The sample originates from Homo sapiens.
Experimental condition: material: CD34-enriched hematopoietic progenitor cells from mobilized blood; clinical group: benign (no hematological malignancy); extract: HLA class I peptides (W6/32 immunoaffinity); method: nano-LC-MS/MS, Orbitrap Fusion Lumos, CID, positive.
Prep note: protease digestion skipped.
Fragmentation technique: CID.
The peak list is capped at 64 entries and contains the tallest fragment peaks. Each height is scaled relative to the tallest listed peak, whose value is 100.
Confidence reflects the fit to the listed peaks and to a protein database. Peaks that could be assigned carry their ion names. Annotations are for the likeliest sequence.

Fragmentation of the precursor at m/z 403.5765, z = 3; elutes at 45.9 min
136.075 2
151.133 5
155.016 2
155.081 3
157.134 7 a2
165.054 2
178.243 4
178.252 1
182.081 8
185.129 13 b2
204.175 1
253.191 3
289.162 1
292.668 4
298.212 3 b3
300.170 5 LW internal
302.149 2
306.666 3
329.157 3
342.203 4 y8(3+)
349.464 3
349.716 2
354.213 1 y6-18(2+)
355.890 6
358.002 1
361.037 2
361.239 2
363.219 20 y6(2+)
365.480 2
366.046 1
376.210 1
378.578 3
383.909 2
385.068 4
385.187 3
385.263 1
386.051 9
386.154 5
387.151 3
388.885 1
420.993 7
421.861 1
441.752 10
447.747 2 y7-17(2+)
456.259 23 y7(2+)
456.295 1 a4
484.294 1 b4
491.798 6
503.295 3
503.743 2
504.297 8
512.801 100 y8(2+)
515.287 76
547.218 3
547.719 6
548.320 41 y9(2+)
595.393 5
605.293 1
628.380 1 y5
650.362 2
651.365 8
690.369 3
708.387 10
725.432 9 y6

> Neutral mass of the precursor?
1207.708 Da, calculated as (m/z − 1.00728) × 3.

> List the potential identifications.
IALWPPVREK
Reliability: confident